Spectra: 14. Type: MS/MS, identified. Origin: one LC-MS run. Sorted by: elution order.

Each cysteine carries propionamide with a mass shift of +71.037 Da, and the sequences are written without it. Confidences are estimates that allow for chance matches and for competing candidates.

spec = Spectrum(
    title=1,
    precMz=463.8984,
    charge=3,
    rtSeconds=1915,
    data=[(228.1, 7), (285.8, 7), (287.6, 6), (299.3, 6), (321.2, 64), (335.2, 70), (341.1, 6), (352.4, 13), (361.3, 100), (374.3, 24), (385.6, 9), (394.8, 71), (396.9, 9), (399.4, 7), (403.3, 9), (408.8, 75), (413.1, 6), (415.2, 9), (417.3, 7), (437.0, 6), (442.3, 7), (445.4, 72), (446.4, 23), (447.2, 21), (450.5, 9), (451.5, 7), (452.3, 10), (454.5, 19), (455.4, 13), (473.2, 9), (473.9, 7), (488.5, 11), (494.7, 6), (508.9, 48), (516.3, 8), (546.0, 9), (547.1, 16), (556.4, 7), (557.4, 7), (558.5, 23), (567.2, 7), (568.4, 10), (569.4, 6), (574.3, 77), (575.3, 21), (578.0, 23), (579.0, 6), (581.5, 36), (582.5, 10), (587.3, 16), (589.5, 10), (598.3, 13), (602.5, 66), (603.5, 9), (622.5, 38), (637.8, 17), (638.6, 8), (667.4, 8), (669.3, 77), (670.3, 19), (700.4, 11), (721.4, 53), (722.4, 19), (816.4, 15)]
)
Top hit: YRDYAFEAVQK
Posterior probability: 0.99
Alternatives: none
Mass error: +0.7 ppm
Bonds covered: 7 of 10
Fragment ions:
- 361.3: y6 2+
- 669.3: b5
- 574.3: y5
- 408.8: b6 2+
- 445.4: y4
- 335.2: b5 2+
- 721.4: y6
- 508.9: b8 2+
- 622.5: b10 2+
- 374.3: y3
- 446.4: y4 isotope
- 558.5: b9 2+
- 575.3: y5 isotope
- 670.3: b5 isotope
- 722.4: y6 isotope
- 816.4: b6
- 598.3: b4
- 352.4: y6-H2O 2+
- 473.2: b7 2+
- 396.9: y7 2+
- 556.4: y5-H2O
- 287.6: y5 2+

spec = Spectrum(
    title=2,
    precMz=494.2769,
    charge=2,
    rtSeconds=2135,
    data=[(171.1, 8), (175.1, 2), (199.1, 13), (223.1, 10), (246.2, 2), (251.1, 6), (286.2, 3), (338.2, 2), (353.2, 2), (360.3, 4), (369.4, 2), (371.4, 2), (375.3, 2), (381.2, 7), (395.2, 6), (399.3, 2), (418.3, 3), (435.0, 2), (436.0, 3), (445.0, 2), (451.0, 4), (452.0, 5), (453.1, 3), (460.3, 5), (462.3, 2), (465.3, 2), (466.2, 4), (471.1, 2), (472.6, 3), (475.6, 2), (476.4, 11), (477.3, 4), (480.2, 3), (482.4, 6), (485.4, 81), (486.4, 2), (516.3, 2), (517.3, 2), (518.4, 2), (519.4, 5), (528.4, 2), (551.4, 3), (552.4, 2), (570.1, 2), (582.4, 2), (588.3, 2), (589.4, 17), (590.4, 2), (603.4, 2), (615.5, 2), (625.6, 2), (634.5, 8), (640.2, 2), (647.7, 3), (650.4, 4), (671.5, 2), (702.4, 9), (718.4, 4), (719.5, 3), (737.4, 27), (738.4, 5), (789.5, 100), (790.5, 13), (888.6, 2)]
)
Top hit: VVSIEDVAR
Posterior probability: 0.99
Alternatives: none
Mass error: -0.4 ppm
Bonds covered: 5 of 8
Fragment ions:
- 789.5: y7
- 485.4: parent-H2O 2+
- 589.4: y5
- 790.5: y7 isotope
- 199.1: b2
- 702.4: y6
- 171.1: a2
- 395.2: y7 2+
- 460.3: y4
- 286.2: b3
- 528.4: b5
- 399.3: b4
- 590.4: y5 isotope
- 246.2: y2

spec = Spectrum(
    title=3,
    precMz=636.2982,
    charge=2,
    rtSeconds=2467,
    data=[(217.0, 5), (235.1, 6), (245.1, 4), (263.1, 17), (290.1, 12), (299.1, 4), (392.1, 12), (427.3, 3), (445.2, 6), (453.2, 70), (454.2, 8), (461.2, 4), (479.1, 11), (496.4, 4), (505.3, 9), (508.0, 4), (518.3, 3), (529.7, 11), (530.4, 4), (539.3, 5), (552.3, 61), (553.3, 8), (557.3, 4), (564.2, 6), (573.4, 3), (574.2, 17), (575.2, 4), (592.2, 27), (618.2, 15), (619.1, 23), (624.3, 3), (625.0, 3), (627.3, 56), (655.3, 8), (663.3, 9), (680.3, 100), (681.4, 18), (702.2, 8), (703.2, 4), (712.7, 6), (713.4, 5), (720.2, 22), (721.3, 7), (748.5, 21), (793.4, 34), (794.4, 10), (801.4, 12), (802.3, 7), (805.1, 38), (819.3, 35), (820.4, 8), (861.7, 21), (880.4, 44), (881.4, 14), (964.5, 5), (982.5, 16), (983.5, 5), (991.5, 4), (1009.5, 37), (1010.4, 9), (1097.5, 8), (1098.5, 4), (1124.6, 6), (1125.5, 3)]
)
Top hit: FDESLQVYDR
Posterior probability: 0.99
Alternatives: none
Mass error: -0.9 ppm
Bonds covered: 9 of 9
Fragment ions:
- 680.3: y5
- 453.2: y3
- 552.3: y4
- 627.3: parent-H2O 2+
- 880.4: y7
- 1009.5: y8
- 819.3: b7
- 793.4: y6
- 592.2: b5
- 720.2: b6
- 681.4: y5 isotope
- 263.1: b2
- 574.2: b5-H2O
- 982.5: b8
- 881.4: y7 isotope
- 801.4: b7-H2O
- 392.1: b3
- 290.1: y2
- 479.1: b4
- 794.4: y6 isotope
- 505.3: y8 2+
- 663.3: y5-NH3
- 1010.4: y8 isotope
- 820.4: b7 isotope
- 454.2: y3 isotope
- 1097.5: b9
- 553.3: y4 isotope
- 702.2: b6-H2O
- 721.3: b6 isotope
- 564.2: a5
- 1124.6: y9
- 235.1: a2
- 983.5: b8 isotope
- 964.5: b8-H2O
- 461.2: b4-H2O
- 991.5: y8-H2O
- 1098.5: b9 isotope
- 245.1: b2-H2O
- 575.2: b5-H2O isotope
- 1125.5: y9 isotope

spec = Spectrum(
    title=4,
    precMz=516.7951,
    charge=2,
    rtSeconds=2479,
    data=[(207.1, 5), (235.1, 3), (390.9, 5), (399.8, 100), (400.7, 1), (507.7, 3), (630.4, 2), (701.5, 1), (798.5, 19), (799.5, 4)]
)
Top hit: SFPATQILR
Posterior probability: 0.90
Alternatives: none
Mass error: -0.7 ppm
Bonds covered: 3 of 8
Fragment ions:
- 399.8: y7 2+
- 798.5: y7
- 390.9: y7-H2O 2+
- 207.1: a2
- 799.5: y7 isotope
- 507.7: parent-H2O 2+
- 235.1: b2
- 630.4: y5
- 701.5: y6

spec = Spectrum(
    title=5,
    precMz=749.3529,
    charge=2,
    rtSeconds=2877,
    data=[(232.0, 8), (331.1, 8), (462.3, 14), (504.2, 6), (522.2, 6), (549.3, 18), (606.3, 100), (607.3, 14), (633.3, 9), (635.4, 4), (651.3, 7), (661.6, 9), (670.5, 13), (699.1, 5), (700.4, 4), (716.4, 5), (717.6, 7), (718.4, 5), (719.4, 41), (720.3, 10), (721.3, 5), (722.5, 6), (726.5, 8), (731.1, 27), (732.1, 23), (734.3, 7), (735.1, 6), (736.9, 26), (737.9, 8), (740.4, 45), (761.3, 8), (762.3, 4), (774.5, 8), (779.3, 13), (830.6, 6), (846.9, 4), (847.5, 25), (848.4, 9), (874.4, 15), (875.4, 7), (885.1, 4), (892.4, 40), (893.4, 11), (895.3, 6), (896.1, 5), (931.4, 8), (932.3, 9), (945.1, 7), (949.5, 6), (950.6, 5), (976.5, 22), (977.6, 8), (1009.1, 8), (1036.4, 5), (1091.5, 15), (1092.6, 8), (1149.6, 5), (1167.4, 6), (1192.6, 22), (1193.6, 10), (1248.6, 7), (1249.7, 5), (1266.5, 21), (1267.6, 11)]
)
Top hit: TGFTDEQIGSMVGR
Posterior probability: 0.99
Alternatives: none
Mass error: -1.1 ppm
Bonds covered: 11 of 13
Fragment ions:
- 606.3: y6
- 740.4: parent-H2O 2+
- 719.4: y7
- 892.4: b8
- 847.5: y8
- 976.5: y9
- 1192.6: y11
- 1266.5: b12
- 549.3: y5
- 874.4: b8-H2O
- 1091.5: y10
- 607.3: y6 isotope
- 462.3: y4
- 670.5: y12 2+
- 779.3: b7
- 893.4: b8 isotope
- 1267.6: b12 isotope
- 720.3: y7 isotope
- 1193.6: y11 isotope
- 932.3: b9-NH3
- 633.3: b6-H2O
- 848.4: y8 isotope
- 761.3: b7-H2O
- 1092.6: y10 isotope
- 232.0: y2
- 977.6: y9 isotope
- 331.1: y3
- 931.4: b9-H2O
- 1248.6: b12-H2O
- 651.3: b6
- 949.5: b9
- 1167.4: b11
- 504.2: b5-H2O
- 522.2: b5
- 1149.6: b11-H2O
- 1036.4: b10
- 950.6: b9 isotope

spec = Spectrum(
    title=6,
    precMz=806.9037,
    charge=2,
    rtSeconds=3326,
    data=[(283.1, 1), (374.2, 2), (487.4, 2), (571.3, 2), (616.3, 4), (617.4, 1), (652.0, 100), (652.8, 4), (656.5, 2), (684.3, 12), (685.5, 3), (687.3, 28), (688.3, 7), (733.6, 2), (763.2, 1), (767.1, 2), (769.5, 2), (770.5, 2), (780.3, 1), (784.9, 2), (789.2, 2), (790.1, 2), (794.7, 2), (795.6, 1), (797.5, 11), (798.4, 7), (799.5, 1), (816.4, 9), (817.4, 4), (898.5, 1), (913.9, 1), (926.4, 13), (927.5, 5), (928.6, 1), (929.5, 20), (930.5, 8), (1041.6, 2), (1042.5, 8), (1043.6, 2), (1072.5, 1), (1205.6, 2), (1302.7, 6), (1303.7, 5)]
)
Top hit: FYPYIIEPSGGVDR
Posterior probability: 0.99
Alternatives: none
Mass error: -0.3 ppm
Bonds covered: 5 of 13
Fragment ions:
- 652.0: y12 2+
- 687.3: y7
- 929.5: y9
- 926.4: b7
- 684.3: b5
- 797.5: b6
- 816.4: y8
- 930.5: y9 isotope
- 1042.5: y10
- 688.3: y7 isotope
- 1302.7: y12
- 927.5: b7 isotope
- 1303.7: y12 isotope
- 817.4: y8 isotope
- 685.5: b5 isotope
- 1043.6: y10 isotope
- 571.3: b4
- 769.5: a6
- 656.5: a5
- 283.1: a2

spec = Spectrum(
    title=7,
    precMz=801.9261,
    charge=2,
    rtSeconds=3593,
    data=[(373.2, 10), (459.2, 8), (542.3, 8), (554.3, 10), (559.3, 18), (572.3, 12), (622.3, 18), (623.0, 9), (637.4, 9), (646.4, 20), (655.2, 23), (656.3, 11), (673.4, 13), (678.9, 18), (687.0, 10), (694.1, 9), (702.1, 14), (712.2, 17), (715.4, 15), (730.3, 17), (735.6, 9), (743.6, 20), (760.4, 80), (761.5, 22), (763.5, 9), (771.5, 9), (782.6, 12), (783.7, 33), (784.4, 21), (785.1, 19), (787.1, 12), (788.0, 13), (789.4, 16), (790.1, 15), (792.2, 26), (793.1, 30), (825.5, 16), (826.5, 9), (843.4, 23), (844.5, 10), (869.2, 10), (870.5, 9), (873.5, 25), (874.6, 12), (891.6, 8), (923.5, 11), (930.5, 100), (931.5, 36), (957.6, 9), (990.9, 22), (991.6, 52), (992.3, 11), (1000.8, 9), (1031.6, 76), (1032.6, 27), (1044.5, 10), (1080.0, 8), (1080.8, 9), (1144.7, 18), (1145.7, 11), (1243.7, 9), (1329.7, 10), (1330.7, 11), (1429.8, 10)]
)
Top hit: LSEELTGINSWVVR
Posterior probability: 0.99
Alternatives: none
Mass error: -2.3 ppm
Bonds covered: 11 of 13
Fragment ions:
- 930.5: y8
- 760.4: y6
- 1031.6: y9
- 931.5: y8 isotope
- 793.1: parent-H2O 2+
- 1032.6: y9 isotope
- 873.5: y7
- 843.4: b8
- 761.5: y6 isotope
- 646.4: y5
- 559.3: y4
- 1144.7: y10
- 730.3: b7
- 825.5: b8-H2O
- 702.1: y12 2+
- 673.4: b6
- 572.3: b5
- 874.6: y7 isotope
- 1145.7: y10 isotope
- 554.3: b5-H2O
- 373.2: y3
- 1329.7: b12
- 844.5: b8 isotope
- 1044.5: b10
- 957.6: b9
- 637.4: y11 2+
- 826.5: b8-H2O isotope
- 459.2: b4
- 542.3: y4-NH3

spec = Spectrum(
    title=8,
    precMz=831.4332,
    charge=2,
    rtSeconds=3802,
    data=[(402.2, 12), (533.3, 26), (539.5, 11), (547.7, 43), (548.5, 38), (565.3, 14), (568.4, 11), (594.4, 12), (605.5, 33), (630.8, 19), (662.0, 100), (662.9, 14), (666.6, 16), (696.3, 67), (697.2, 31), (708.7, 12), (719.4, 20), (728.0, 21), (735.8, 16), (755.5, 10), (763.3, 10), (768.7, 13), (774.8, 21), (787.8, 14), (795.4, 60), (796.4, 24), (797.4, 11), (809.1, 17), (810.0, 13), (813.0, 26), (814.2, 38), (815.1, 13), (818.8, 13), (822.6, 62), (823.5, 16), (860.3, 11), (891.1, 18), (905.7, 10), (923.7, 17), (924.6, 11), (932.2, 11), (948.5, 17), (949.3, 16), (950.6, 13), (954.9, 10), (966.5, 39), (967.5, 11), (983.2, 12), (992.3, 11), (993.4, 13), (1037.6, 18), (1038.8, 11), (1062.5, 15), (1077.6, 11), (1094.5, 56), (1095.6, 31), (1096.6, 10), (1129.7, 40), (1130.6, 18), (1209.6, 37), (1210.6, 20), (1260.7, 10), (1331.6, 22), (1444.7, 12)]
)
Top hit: [-17.0265]-QIDIDGNKVYMALAK
Posterior probability: 0.99
Alternatives: none
Mass error: +1.4 ppm
Bonds covered: 11 of 14
Fragment ions:
- 662.0: y12 2+
- 696.3: y6
- 822.6: parent-H2O 2+
- 795.4: y7
- 1094.5: y10
- 547.7: y10 2+
- 1129.7: b10
- 966.5: b9
- 1209.6: y11
- 605.5: y11 2+
- 697.2: y6 isotope
- 1095.6: y10 isotope
- 533.3: y5
- 796.4: y7 isotope
- 1331.6: b12
- 719.4: y13 2+
- 1210.6: y11 isotope
- 630.8: b11 2+
- 1130.6: b10 isotope
- 1037.6: y9
- 948.5: b9-H2O
- 1444.7: b13
- 402.2: y4
- 1077.6: y10-NH3
- 1038.8: y9 isotope
- 568.4: b5
- 967.5: b9 isotope
- 1260.7: b11

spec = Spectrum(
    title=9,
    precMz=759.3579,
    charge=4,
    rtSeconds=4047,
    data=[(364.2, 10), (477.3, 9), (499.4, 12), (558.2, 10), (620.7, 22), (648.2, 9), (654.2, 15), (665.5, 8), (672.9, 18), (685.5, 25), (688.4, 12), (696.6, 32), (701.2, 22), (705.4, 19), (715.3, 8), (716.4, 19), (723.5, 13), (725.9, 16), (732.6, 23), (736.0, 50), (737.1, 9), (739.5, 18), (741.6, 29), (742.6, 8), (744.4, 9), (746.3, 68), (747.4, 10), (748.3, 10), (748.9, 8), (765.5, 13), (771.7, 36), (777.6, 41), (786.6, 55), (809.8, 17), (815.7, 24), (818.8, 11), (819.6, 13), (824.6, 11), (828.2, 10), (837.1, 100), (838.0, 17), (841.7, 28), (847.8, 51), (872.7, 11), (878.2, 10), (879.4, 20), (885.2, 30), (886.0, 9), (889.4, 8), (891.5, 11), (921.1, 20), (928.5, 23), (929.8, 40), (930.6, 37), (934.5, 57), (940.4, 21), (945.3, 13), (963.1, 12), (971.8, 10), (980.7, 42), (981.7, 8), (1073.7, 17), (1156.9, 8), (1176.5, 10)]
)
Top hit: TDFINNPSWTWTTTEQDIGSHSIEVR
Posterior probability: 0.99
Alternatives: none
Mass error: -2.6 ppm
Bonds covered: 12 of 25
Fragment ions:
- 837.1: y15 2+
- 786.6: y14 2+
- 736.0: y13 2+
- 980.7: y17 2+
- 777.6: y20 3+ or y14-H2O 2+
- 929.8: y16 2+
- 685.5: y12 2+
- 815.7: y21 3+
- 940.4: y24 3+
- 705.4: b6
- 1073.7: y18 2+
- 654.2: y17 3+
- 688.4: b6-NH3
- 499.4: y9 2+ or y4-NH3
- 364.2: b3
- 1176.5: b10
- 477.3: b4
- 889.4: b8

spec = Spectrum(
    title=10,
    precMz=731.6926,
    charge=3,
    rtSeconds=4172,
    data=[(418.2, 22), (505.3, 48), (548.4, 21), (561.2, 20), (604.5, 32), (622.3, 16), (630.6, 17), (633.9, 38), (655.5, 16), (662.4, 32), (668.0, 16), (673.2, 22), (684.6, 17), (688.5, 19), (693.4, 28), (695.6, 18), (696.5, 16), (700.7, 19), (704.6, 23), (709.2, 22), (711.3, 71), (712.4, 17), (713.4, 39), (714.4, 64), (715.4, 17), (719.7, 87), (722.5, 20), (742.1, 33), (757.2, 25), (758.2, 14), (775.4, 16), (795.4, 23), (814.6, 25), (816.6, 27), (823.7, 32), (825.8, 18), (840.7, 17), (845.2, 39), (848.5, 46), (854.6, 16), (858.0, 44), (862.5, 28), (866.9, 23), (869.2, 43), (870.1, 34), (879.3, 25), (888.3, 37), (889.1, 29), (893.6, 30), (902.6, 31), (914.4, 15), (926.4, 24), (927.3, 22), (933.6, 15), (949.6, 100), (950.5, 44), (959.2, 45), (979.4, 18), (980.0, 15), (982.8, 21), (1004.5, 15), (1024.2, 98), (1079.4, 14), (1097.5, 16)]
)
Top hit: LYLASYPDSSFTDEVSSLAK
Posterior probability: 0.99
Alternatives: none
Mass error: +1.6 ppm
Bonds covered: 12 of 19
Fragment ions:
- 949.6: y9
- 1024.2: b19 2+
- 711.3: b6
- 505.3: y5
- 848.5: y8
- 959.2: y18 2+
- 950.5: y9 isotope
- 845.2: b15 2+
- 888.3: b16 2+
- 742.1: y14 2+
- 823.7: y15 2+
- 604.5: y6
- 902.6: y17 2+
- 693.4: y13 2+ or b6-H2O
- 866.9: y16 2+
- 795.4: b14 2+
- 418.2: y4
- 548.4: b5
- 712.4: b6 isotope
- 1097.5: b10

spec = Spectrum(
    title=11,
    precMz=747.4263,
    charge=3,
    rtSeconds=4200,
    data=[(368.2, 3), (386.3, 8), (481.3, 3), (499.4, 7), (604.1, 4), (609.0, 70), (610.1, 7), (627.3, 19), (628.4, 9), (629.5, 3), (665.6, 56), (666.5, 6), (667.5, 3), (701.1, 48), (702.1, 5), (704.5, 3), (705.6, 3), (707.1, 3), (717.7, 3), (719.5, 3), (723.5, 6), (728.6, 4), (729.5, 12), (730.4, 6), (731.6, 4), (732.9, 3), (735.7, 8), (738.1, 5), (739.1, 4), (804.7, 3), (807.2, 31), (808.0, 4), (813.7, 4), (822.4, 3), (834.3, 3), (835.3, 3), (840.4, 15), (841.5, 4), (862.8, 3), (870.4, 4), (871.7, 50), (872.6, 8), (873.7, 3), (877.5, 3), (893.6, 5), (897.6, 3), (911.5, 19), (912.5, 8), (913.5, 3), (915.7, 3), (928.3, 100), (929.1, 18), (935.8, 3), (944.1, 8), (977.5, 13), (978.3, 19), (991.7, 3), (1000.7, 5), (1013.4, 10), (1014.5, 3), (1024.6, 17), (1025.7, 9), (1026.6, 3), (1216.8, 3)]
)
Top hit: SGAAVLEIVALPEIHLPPASQK
Posterior probability: 0.90
Alternatives: none
Mass error: -0.2 ppm
Bonds covered: 10 of 21
Fragment ions:
- 928.3: y17 2+
- 609.0: y11 2+
- 665.6: y12 2+
- 871.7: y16 2+
- 701.1: y13 2+
- 807.2: y15 2+
- 627.3: y6
- 911.5: b10
- 1024.6: b11
- 840.4: b9
- 977.5: y18 2+
- 1013.4: y19 2+
- 1025.7: b11 isotope
- 912.5: b10 isotope
- 386.3: b5
- 499.4: b6
- 893.6: b10-H2O
- 841.5: b9 isotope
- 481.3: b6-H2O
- 877.5: y8
- 1216.8: y11
- 368.2: b5-H2O

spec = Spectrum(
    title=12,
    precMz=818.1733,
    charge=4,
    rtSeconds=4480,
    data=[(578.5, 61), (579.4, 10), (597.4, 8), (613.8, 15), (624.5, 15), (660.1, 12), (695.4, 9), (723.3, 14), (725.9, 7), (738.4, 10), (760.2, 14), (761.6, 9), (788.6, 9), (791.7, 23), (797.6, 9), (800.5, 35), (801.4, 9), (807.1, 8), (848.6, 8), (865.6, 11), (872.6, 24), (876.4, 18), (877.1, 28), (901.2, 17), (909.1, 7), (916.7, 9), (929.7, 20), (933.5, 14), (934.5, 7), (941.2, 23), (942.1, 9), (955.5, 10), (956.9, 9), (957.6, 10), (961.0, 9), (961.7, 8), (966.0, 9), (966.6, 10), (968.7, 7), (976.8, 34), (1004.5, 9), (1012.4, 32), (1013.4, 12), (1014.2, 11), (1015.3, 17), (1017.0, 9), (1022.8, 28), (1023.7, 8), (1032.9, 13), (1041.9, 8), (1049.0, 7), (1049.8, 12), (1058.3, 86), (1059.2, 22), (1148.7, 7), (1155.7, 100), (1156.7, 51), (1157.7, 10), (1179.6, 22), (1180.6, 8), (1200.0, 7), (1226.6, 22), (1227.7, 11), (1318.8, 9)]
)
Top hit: NLSPGTYSISQVAAEGINQIAPEGPWTVELK
Posterior probability: 0.90
Alternatives: none
Mass error: +0.8 ppm
Bonds covered: 13 of 30
Fragment ions:
- 1155.7: y10
- 1058.3: b21 2+
- 578.5: y10 2+
- 1156.7: y10 isotope
- 976.8: y18 2+
- 1012.4: y19 2+
- 1022.8: b20 2+
- 872.6: y7
- 791.7: y14 2+
- 941.2: y17 2+
- 1226.6: y11
- 929.7: y8
- 760.2: b15 2+
- 933.5: b9
- 1227.7: y11 isotope
- 788.6: b16 2+
- 966.0: b19 2+
- 934.5: b9 isotope
- 1148.7: b11
- 1049.0: b21-H2O 2+
- 1200.0: b24 2+

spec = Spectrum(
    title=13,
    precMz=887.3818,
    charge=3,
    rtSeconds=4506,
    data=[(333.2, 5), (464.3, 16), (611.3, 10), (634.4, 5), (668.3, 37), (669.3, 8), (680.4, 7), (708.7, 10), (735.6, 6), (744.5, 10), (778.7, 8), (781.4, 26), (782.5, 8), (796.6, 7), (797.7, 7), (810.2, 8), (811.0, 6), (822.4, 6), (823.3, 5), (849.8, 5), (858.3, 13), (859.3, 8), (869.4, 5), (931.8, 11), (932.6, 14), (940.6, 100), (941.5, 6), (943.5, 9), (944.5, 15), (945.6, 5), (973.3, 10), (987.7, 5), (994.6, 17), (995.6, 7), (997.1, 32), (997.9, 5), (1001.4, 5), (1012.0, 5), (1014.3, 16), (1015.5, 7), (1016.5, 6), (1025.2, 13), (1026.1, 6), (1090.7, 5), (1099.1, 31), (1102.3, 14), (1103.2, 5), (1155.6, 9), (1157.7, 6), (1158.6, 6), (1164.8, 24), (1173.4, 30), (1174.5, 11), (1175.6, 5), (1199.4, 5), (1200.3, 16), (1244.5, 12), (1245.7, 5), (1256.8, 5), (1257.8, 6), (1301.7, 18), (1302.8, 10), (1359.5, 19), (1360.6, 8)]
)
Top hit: VM[+15.9949]ADDFDYEAWGSYNVIGFMADK
Posterior probability: 0.99
Alternatives: none
Mass error: -0.4 ppm
Bonds covered: 15 of 22
Fragment ions:
- 940.6: b16 2+
- 668.3: y6
- 997.1: b17 2+
- 1099.1: b19 2+
- 1173.4: b10
- 781.4: y7
- 1164.8: b20 2+
- 1359.5: b11
- 1301.7: y12
- 994.6: y9
- 1200.3: b21 2+
- 464.3: y4
- 1102.3: b9
- 1244.5: y11
- 1174.5: b10 isotope
- 1302.8: y12 isotope
- 744.5: y13 2+
- 973.3: b8
- 708.7: b12 2+
- 611.3: y5
- 1155.6: b20-H2O 2+ or b10-H2O
- 1360.6: b11 isotope
- 810.2: b7
- 669.3: y6 isotope
- 782.5: y7 isotope
- 680.4: b11 2+
- 995.6: y9 isotope
- 1257.8: b22 2+
- 1157.7: y10
- 1103.2: b9 isotope
- 1245.7: y11 isotope
- 333.2: y3

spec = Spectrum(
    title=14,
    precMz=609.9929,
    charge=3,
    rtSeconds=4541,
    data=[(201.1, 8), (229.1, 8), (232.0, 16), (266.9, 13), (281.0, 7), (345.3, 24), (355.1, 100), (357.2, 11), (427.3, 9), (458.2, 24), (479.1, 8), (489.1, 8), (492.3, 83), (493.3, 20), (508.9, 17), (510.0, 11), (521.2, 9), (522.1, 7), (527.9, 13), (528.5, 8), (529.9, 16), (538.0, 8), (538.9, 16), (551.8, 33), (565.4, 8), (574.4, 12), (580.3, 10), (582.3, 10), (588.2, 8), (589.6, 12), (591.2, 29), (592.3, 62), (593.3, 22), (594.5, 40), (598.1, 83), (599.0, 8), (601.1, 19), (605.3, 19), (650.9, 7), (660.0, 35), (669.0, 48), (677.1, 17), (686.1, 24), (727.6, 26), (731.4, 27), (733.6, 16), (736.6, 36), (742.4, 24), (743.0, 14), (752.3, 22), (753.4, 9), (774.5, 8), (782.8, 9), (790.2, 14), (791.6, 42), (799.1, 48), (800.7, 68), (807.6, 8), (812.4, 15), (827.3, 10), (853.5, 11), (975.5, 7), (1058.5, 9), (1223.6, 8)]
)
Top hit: DIQTPVSAYTFLFLGR
Posterior probability: 0.99
Alternatives: none
Mass error: +0.1 ppm
Bonds covered: 11 of 15
Fragment ions:
- 492.3: y4
- 800.7: y14 2+
- 799.1: b14 2+
- 669.0: b12 2+
- 736.6: y13 2+
- 660.0: b12-H2O 2+
- 686.1: y12 2+
- 458.2: b4
- 345.3: y3
- 742.4: b13 2+
- 752.3: y6
- 493.3: y4 isotope
- 605.3: y5
- 508.9: y8 2+
- 529.9: b10-H2O 2+
- 538.9: b10 2+
- 733.6: b13-H2O 2+
- 232.0: y2
- 812.4: b8
- 357.2: b3
- 853.5: y7
- 827.3: b15 2+
- 753.4: y6 isotope
- 427.3: y7 2+
- 1058.5: b10-H2O
- 201.1: a2
- 479.1: b9-H2O 2+
- 1223.6: b11
- 229.1: b2
- 975.5: b9

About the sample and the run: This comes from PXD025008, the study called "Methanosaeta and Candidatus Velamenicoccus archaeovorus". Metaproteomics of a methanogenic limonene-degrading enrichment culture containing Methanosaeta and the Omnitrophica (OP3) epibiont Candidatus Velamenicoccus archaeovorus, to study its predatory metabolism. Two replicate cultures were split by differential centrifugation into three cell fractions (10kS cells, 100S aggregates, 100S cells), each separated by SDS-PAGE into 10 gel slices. Recorded for this sample: run type: fraction series; organism: Methanosaeta and Candidatus Velamenicoccus archaeovorus (enrichment culture); material: cells; medium: methanogenic medium with limonene as carbon source; fraction: gel slice 02. Digested with trypsin. Note that the data were acquired on LTQ Orbitrap Velos with CID fragmentation. Fragments were measured at unit resolution, so match them within 0.5 m/z.